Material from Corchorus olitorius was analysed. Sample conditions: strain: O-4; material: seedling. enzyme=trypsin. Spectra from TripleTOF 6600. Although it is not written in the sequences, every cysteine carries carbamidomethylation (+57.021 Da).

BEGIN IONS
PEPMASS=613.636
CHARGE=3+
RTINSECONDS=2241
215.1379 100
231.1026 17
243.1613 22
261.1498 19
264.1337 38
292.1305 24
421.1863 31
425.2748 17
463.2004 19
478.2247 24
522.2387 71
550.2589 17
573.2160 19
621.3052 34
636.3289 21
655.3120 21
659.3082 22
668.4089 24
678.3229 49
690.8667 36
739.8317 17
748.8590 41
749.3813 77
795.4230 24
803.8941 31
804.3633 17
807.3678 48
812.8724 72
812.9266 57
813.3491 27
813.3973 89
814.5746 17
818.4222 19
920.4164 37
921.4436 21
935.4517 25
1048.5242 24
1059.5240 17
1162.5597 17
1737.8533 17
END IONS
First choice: TLEDAFNKLEGVTCNK, probability 0.99
Modifications: only the fixed ones; Chemical formula: C78H127N21O28S; Theoretical neutral mass: 1837.8880 Da; Matched intensity: 50%; Bonds covered: 13 of 15; Protein: alanine transaminase (COLO4_30863, A0A1R3H6W6); Location: 377-392; Protein's organism: Corchorus olitorius; Measured neutral mass: 1837.886 Da; Order taken from the database: E3-D4, N15-K16
Fragment assignments: 261.1498 y2 +NK, 421.1863 y3 +C, 522.2387 y4 +T, 621.3052 y5 +V, 678.3229 y6 +G, 807.3678 y7 +E, 920.4164 y8 +L, 1048.5242 y9 +K, 1162.5597 y10 +N, 655.3120 y11²⁺ +F, 690.8667 y12²⁺ +A, 812.8724 y14²⁺ +ED, 1737.8533 y15 +L, 215.1379 b2 +TL, 739.8317 y13-NH3²⁺, 803.8941 y14-H2O²⁺, 804.3633 y14-NH3²⁺, 659.3082 b6-H2O